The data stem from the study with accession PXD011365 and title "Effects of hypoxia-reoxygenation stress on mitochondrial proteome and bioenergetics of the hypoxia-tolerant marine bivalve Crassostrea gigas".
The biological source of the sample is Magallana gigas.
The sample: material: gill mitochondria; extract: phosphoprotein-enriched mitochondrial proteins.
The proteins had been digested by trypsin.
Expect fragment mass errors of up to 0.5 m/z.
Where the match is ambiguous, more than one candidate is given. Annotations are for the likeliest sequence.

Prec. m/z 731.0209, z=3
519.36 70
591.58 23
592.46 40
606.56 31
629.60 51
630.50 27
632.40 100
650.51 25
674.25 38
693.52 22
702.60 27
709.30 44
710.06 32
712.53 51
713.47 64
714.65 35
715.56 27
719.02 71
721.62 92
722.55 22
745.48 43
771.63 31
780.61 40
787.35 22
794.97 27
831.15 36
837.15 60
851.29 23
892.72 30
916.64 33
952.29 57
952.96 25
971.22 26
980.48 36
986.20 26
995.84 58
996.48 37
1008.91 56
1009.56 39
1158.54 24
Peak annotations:
- 519.36: y4
- 632.40: y5
- 745.48: y6
- 892.72: y7
- 606.56: y10^2
- 971.22: y17^2
- 851.29: b8
- 980.48: b9
- 650.51: b12^2
- 780.61: b14^2
- 837.15: b15^2
- 952.29: b17^2
- 1008.91: b18^2
Peptide call: YSSKDGNVEFGDFILC(cam)AIR, 0.99
Modifications: carbamidomethylation on C16; Monoisotopic mass: 2190.0416 Da; Error: -0.3 ppm; Explained intensity: 37%; Protein match: Calpain-A (CGI_10026186, K1Q056); Location: 964-982; Organism: Magallana gigas; Precursor neutral mass: 2190.041 Da